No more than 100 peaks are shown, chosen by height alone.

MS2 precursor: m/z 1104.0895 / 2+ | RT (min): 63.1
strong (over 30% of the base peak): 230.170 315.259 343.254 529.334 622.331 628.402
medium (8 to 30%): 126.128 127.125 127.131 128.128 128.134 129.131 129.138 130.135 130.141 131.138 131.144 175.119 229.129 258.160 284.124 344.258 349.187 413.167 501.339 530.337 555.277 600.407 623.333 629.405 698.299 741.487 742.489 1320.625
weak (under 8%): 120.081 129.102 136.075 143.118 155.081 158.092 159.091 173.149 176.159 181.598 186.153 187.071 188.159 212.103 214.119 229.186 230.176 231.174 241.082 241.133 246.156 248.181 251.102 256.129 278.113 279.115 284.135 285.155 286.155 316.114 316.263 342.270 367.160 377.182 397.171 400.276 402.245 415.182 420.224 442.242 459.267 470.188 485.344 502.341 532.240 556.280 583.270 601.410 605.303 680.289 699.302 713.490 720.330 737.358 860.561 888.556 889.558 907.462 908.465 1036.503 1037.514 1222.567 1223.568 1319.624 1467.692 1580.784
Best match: [+229.1629]-LWVIFPGEEGLDYGGVAR
Probability correct: 0.99
Formula: C101[13C]4H156N23[15N]O28; Monoisotopic mass: 2206.1625 Da; Precursor error: +0.9 ppm; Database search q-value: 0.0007; From protein: E3 ubiquitin-protein ligase (Itch, A0A0G2K9T1); Organism: Rattus norvegicus; Observed mass: 2206.164 Da; Order taken from the database: G7-E8, G10-L11, G15-V16
Marked peaks:
120.08	immonium F
126.13	reporter ion
127.13	reporter ion
127.13	reporter ion
128.13	reporter ion
128.13	reporter ion
129.13	reporter ion
129.14	reporter ion
130.14	reporter ion
130.14	reporter ion
131.14	reporter ion
131.14	reporter ion
136.08	immonium Y
155.08	int(PG)
158.09	y1-NH3
159.09	immonium W
175.12	y1
187.07	int(GE)
214.12	int(GGV)
229.13	y2-NH3
230.17	intact tag
231.17	intact tag M+1
246.16	y2
258.16	int(WV-CO)
278.11	int(YGG)
279.12	int(YGG) M+1
284.12	int(PGE)
285.16	int(GGVA)
286.16	int(WV)
315.26	a1
316.11	int(GEE)
316.26	a1 M+1
343.25	b1
344.26	b1 M+1
377.18	int(YGGV)
402.25	y4
413.17	int(PGEE)
415.18	int(EGLD)
442.24	y5-NH3
459.27	y5
470.19	int(PGEEG)
501.34	a2
502.34	a2 M+1
529.33	b2
530.34	b2 M+1
583.27	int(PGEEGL)
600.41	a3
601.41	a3 M+1
605.30	y6-NH3
622.33	y6
623.33	y6 M+1
628.40	b3
629.41	b3 M+1
713.49	a4
720.33	y7-NH3
737.36	y7
741.49	b4
742.49	b4 M+1
860.56	a5
888.56	b5
889.56	b5 M+1
907.46	y9
908.47	y9 M+1
1036.50	y10
1037.51	y10 M+1
1222.57	y12
1223.57	y12 M+1
1319.62	y13

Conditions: Species: Rattus norvegicus. Conditions of this sample: material: whole brain. Protease for the digest: trypsin. Setup: Orbitrap Fusion, HCD.